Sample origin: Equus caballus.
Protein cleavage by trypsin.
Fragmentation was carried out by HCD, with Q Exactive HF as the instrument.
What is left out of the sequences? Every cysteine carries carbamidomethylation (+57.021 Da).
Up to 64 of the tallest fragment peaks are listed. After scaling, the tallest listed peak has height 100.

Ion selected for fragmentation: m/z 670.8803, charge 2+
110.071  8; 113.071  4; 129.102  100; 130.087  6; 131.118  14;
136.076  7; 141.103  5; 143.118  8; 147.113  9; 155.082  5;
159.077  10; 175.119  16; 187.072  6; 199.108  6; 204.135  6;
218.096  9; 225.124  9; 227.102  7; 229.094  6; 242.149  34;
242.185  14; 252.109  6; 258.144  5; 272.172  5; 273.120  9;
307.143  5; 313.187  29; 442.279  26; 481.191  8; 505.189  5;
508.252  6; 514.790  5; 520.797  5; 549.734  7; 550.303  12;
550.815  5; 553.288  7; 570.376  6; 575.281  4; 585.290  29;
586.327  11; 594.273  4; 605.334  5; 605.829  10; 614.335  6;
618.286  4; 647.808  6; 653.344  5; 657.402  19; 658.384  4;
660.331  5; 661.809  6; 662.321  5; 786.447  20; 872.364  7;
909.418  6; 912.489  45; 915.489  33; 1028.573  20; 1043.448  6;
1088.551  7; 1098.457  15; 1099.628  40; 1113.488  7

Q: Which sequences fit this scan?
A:
* LQALEESKPGLR - confident, 99%

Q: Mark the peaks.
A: y_1 (175.119); b_2-17 (225.124); b_2 (242.149); b_3 (313.187); y_4 (442.279); y_9^2 (514.790); y_10^2 (550.303); y_5 (570.376); y_11-18^2 (605.334); y_11-17^2 (605.829); y_11^2 (614.335); y_6 (657.402); y_7 (786.447); y_8 (915.489); y_9 (1028.573); y_10 (1099.628)

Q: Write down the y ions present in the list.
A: y1, y4, y5, y6, y7, y8, y9, y10 and y11.